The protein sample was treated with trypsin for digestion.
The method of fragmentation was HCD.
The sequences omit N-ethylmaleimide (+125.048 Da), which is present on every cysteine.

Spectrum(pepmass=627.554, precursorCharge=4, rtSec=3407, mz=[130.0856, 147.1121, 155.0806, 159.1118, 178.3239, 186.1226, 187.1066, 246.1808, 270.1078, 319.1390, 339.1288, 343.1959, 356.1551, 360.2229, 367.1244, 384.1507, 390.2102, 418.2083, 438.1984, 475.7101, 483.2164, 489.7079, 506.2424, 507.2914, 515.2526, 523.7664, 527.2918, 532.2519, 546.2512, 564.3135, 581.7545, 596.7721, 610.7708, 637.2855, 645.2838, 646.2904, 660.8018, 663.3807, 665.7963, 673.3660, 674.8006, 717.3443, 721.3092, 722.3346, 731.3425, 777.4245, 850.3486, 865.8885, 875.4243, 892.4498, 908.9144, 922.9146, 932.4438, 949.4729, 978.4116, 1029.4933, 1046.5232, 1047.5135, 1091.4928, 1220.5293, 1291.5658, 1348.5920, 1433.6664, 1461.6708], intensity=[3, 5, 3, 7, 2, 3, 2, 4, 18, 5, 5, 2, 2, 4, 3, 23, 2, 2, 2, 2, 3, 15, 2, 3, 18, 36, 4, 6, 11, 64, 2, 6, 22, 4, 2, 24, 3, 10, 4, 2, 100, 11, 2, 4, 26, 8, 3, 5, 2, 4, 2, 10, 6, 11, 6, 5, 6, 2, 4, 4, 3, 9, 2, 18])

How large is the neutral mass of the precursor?
That works out to 2506.187 Da: (m/z − 1.00728) × 4.

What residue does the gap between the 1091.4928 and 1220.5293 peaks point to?
The gap equals 129.0365 and corresponds to glutamate (E), which has a residue mass of 129.0426.

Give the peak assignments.
147.1121 → y(1) +K
246.1808 → y(2) +V
360.2229 → y(3) +N
507.2914 → y(4) +F
564.3135 → y(5) +G
663.3807 → y(6) +V
777.4245 → y(7) +N
892.4498 → y(8) +D
949.4729 → y(9) +G
1046.5232 → y(10) +P
523.7664 → y(10)^2
187.1066 → b(2) +SV
721.3092 → b(6)
850.3486 → b(7) +E
978.4116 → b(8) +Q
489.7079 → b(8)^2
1091.4928 → b(9) +L
546.2512 → b(9)^2
1220.5293 → b(10) +E
610.7708 → b(10)^2
1291.5658 → b(11) +A
646.2904 → b(11)^2
1348.5920 → b(12) +G
674.8006 → b(12)^2
1461.6708 → b(13) +L
731.3425 → b(13)^2
865.8885 → b(16)^2 +PGD
922.9146 → b(17)^2 +N
130.0856 → y(1)-NH3
343.1959 → y(3)-NH3
875.4243 → y(8)-NH3
932.4438 → y(9)-NH3
1029.4933 → y(10)-NH3
515.2526 → y(10)-NH3^2
637.2855 → b(11)-H2O^2
665.7963 → b(12)-H2O^2
722.3346 → b(13)-H2O^2
159.1118 → a(2)
155.0806 → int. PG
270.1078 → int. PGD
319.1390 → int. GFN
384.1507 → int. PGDN
418.2083 → int. NVGF
483.2164 → int. PGDNV

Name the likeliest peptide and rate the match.
  SVEMHHEQLEAGLPGDNVGFNVK | high

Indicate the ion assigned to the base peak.
m/z 674.8006 represents b(12)^2, namely the first 12 residues (SVEMHHEQLEAG), charge 2+.

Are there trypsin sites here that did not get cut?
No, none.

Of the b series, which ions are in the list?
b2, b6, b7, b8, b9, b10, b11, b12, b13, b16 and b17.

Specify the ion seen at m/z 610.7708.
The ion at m/z 610.7708 is b(10)^2, corresponding to the first 10 residues (SVEMHHEQLE), charge 2+.